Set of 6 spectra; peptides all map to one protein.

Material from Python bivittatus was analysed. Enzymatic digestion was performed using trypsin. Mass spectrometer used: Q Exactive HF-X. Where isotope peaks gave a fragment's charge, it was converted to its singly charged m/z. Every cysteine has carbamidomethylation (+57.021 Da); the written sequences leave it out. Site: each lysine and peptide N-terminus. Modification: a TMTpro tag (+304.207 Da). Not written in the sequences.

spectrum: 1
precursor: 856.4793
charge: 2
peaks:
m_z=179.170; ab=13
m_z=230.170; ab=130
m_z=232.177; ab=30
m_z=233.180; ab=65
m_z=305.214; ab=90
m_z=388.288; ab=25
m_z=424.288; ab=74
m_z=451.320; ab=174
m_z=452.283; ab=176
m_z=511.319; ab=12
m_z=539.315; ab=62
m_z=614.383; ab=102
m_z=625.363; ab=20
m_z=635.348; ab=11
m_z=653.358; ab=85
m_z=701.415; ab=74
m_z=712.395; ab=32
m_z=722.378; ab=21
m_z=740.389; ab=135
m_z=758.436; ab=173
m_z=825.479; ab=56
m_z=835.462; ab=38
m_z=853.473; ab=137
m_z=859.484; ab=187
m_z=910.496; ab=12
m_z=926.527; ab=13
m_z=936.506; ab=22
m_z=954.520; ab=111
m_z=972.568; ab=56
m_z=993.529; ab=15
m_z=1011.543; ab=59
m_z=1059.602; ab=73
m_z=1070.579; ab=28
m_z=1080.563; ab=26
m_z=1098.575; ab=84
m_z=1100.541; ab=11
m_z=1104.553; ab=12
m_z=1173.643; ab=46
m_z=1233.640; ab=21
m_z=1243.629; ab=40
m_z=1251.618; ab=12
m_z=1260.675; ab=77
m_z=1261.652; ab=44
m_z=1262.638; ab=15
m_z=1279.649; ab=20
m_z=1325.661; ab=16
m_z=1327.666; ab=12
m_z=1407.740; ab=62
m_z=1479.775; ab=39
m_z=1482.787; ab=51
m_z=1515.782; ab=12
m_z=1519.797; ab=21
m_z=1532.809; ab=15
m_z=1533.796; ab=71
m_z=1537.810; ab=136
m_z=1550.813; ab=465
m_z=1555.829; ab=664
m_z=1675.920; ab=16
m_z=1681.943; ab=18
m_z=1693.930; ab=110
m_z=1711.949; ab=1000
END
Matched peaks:
y1 +K 451.320
y2 +Y 614.383
y3 +S 701.415
y4 +G 758.436
y5 +T 859.484
y6 +L 972.568
y7 +S 1059.602
y8 +N 1173.643
y9 +S 1260.675
b1 +F 452.283
b2 +S 539.315
b3 +N 653.358
b4 +S 740.389
b5 +L 853.473
b6 +T 954.520
b7 +G 1011.543
b8 +S 1098.575
b3-H2O 635.348
b4-H2O 722.378
b5-H2O 835.462
b6-H2O 936.506
b7-H2O 993.529
b8-H2O 1080.563
b9-H2O 1243.629
a1 424.288
a2 511.319
a3 625.363
a4 712.395
a5 825.479
a6 926.527
a8 1070.579
precursor 1711.949
intact tag 305.214
Candidate sequences: {"FSNSLTGSYK": "99%"}

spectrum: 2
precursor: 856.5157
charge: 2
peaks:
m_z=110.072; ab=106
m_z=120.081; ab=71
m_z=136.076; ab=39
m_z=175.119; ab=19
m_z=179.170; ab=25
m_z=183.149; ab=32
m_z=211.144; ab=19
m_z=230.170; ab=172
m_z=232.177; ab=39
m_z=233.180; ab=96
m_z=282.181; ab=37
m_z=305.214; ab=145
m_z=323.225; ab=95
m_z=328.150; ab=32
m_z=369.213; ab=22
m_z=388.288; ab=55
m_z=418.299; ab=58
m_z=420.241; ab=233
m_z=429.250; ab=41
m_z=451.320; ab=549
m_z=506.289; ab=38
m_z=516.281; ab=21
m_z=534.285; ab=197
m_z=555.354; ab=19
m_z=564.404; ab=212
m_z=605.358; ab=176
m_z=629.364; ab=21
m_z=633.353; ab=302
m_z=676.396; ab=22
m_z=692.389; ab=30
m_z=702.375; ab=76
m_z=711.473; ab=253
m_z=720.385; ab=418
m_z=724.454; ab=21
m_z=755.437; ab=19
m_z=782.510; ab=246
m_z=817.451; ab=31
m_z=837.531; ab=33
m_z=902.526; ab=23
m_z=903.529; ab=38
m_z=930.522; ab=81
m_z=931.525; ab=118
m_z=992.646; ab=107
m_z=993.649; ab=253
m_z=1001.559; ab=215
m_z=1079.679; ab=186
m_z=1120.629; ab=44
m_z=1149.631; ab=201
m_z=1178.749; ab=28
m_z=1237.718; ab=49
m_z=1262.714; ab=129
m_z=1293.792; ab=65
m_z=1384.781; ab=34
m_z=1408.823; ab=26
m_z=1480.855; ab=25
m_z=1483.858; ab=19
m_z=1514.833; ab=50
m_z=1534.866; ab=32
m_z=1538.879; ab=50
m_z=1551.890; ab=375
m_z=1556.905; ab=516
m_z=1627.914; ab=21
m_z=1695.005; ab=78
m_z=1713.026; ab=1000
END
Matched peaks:
y1 +K 451.320
y2 +I 564.404
y3 +F 711.473
y4 +A 782.510
y6 +PI 992.646
y7 +S 1079.679
y8 +V 1178.749
b1 +D 420.241
b2 +N 534.285
b3 +V 633.353
b4 +S 720.385
b6 +PI 930.522
b7 +A 1001.559
b4-H2O 702.375
a2 506.289
a3 605.358
a4 692.389
a6 902.526
internal-PI-CO 183.149
internal-PI 211.144
internal-PIA 282.181
internal-SPIA 369.213
internal-PIAF 429.250
imm F 120.081
intact tag 305.214
Candidate sequences: {"DNVSPIAFIK": "99%"}

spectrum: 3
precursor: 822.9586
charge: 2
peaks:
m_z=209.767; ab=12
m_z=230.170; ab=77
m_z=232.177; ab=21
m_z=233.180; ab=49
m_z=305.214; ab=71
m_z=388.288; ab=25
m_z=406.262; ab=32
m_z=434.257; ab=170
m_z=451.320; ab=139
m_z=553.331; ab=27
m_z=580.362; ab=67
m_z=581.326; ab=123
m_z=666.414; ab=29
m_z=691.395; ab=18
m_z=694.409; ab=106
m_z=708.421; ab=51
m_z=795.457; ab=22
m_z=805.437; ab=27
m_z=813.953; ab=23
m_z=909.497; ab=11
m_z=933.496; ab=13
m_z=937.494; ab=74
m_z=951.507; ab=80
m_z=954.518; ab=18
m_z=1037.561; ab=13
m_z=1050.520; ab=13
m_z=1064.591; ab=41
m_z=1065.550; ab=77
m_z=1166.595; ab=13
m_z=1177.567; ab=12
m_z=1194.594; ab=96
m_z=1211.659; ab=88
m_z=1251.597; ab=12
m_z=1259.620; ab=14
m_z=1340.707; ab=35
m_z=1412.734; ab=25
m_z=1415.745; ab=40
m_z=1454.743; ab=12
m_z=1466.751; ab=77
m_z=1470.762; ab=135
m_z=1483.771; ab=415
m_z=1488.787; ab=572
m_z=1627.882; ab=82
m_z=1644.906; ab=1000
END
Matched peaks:
y1 +K 451.320
y2 +E 580.362
y3 +Q 708.421
y5 +EN 951.507
y6 +L 1064.591
y7 +F 1211.659
b1 +E 434.257
b2 +F 581.326
b3 +L 694.409
b5 +EN 937.494
b6 +Q 1065.550
b7 +E 1194.594
y3-NH3 691.395
y5-H2O 933.496
b4-H2O 805.437
b7-NH3 1177.567
a1 406.262
a2 553.331
a3 666.414
a5 909.497
a6 1037.561
a7 1166.595
precursor-H2O^2 813.953
precursor 1644.906
intact tag 305.214
Candidate sequences: {"EFLENQEK": "99%"}

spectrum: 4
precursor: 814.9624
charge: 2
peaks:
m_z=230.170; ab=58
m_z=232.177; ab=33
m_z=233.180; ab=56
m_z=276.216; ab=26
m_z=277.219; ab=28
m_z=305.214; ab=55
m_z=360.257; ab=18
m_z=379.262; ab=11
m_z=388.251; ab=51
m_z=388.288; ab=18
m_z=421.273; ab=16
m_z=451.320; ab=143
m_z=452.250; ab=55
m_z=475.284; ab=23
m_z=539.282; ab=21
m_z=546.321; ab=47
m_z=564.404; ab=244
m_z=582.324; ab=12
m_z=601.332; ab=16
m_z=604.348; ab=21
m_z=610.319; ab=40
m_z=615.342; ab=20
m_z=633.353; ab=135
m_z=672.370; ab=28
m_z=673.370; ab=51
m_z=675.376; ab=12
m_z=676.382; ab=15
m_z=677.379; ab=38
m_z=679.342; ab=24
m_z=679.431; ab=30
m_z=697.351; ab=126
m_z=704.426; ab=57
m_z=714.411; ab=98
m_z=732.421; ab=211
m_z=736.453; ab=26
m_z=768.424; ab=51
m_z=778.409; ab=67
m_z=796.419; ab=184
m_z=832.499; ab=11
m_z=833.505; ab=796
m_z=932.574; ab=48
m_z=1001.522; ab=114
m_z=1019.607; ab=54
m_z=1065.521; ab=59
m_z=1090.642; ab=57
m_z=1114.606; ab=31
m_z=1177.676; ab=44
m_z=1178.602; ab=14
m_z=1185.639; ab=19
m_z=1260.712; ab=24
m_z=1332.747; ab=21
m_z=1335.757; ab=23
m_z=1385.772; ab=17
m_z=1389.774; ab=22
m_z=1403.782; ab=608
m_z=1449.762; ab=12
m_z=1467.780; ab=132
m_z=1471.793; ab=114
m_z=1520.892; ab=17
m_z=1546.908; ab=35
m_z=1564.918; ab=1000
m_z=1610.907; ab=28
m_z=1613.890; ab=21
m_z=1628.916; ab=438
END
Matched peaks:
y1 +K 451.320
y2 +L 564.404
y3 +D 679.431
y4 +G 736.453
y5 +P 833.505
y6 +V 932.574
y7 +S 1019.607
y8 +A 1090.642
y9 +S 1177.676
b1 +M(ox) 452.250
b2 +S 539.282
b3 +A 610.319
b4 +S 697.351
b5 +V 796.419
b8 +PGD 1065.521
b9 +L 1178.602
b2-CH4SO 475.284
b3-CH4SO 546.321
b4-CH4SO 633.353
b4-H2O 679.342
b5-CH4SO 732.421
b5-H2O 778.409
b8-CH4SO 1001.522
b9-CH4SO 1114.606
a3 582.324
a5 768.424
precursor 1628.916
intact tag 305.214
Candidate sequences: {"M(ox)SASVPGDLK": "99%"}

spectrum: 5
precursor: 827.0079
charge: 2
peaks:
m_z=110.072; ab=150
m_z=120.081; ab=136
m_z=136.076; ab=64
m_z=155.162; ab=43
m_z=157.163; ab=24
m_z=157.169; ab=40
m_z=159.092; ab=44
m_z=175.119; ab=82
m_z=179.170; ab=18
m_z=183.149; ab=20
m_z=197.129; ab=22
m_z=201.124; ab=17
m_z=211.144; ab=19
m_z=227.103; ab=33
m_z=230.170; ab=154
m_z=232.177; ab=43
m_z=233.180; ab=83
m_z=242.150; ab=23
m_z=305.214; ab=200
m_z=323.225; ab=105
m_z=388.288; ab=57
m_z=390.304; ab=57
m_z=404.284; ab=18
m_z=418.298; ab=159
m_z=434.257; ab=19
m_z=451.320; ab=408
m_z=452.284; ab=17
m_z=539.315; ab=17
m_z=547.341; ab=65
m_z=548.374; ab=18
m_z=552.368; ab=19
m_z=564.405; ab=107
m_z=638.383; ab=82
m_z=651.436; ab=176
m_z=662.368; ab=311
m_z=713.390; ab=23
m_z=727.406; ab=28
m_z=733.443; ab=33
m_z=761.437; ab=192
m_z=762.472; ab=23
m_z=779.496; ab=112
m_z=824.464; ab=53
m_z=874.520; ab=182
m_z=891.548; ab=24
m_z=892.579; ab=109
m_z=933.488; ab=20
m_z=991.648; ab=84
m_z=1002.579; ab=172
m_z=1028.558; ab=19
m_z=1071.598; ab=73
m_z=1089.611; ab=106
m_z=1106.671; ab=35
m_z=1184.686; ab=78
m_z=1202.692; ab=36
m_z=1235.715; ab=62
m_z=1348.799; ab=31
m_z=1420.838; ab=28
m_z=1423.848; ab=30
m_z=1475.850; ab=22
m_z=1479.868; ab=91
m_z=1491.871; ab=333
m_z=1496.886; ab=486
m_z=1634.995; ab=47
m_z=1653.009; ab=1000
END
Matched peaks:
y1 +K 451.320
y2 +I 564.405
y3 +S 651.436
y4 +Q 779.496
y5 +L 892.579
y6 +V 991.648
y7 +D 1106.671
y8 +E 1235.715
b1 +L 418.298
b2 +E 547.341
b3 +D 662.368
b4 +V 761.437
b5 +L 874.520
b6 +Q 1002.579
b7 +S 1089.611
b8 +I 1202.692
y4-NH3 762.472
b7-H2O 1071.598
b8-H2O 1184.686
a1 390.304
a4 733.443
precursor 1653.009
intact tag 305.214
Candidate sequences: {"LEDVLQSIK": "99%"}

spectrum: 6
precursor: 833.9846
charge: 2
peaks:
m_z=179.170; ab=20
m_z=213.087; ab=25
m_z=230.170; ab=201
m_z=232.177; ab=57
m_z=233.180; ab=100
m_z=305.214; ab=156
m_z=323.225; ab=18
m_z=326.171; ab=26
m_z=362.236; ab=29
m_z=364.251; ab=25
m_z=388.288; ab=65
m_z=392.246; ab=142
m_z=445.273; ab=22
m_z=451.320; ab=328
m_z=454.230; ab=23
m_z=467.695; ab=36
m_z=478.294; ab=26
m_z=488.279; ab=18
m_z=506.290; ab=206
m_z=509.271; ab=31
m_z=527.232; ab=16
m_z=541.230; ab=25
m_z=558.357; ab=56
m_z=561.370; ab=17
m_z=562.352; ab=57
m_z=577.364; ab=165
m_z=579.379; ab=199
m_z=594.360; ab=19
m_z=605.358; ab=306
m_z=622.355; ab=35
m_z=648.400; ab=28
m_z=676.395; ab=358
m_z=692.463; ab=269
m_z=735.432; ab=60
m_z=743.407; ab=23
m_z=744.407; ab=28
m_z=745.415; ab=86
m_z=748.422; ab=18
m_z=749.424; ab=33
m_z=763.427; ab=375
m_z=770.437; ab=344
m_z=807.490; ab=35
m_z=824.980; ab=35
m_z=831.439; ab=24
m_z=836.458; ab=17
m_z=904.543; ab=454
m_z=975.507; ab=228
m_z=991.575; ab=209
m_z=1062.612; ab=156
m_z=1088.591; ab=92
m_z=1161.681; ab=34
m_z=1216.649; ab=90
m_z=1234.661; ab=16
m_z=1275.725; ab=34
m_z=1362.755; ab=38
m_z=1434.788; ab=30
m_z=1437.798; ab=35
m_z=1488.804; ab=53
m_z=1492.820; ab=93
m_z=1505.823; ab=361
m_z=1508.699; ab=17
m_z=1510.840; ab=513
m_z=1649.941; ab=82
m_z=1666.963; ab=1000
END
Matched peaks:
y1 +K 451.320
y2 +Q 579.379
y3 +I 692.463
y4 +D 807.490
y5 +P 904.543
y6 +S 991.575
y7 +A 1062.612
y8 +V 1161.681
y9 +N 1275.725
b1 +S 392.246
b2 +N 506.290
b3 +V 605.358
b4 +A 676.395
b5 +S 763.427
b7 +PD 975.507
b8 +I 1088.591
b9 +Q 1216.649
y2-H2O 561.370
y2-NH3 562.352
b2-H2O 488.279
b5-H2O 745.415
a1 364.251
a2 478.294
a3 577.364
a4 648.400
a5 735.432
precursor-H2O^2 824.980
precursor 1666.963
internal-PD 213.087
internal-PDI 326.171
internal-PDIQ 454.230
intact tag 305.214
Candidate sequences: {"SNVASPDIQK": "99%"}

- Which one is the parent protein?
  Apolipoprotein B-100 (APOB, A0A9F3QUS3).